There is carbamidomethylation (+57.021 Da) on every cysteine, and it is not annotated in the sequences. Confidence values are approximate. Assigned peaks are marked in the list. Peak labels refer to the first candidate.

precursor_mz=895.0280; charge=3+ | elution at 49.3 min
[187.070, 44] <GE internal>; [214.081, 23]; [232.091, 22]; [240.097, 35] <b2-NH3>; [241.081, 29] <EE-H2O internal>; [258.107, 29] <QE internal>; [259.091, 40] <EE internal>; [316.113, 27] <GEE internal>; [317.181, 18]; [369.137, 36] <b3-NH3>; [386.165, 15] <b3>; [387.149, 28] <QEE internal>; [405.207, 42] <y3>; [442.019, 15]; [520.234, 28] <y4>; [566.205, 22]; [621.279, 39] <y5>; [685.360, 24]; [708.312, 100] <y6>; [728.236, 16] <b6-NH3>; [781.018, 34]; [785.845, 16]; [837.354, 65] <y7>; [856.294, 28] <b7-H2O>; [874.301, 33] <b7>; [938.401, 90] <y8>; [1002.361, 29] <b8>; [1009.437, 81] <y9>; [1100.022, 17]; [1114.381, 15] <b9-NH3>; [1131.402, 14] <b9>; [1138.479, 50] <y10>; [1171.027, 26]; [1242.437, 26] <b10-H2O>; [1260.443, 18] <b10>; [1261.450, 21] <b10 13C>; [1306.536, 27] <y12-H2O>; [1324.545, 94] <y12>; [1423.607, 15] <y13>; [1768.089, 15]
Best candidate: QQEEDDEQEEVGEEATESTDTER (confidence 98%)
Calculated mass: 2682.0536 Da | Error: +3.2 ppm | Species: Sparus aurata | Order not fixed by the main ion series: Q1-E3, E4-E7, G12-E13, T21-R23

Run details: Sample source (organism): Sparus aurata. The sample: material: skin mucus; treatment: hypoxia. Proteins were digested with trypsin. Spectra from Q Exactive.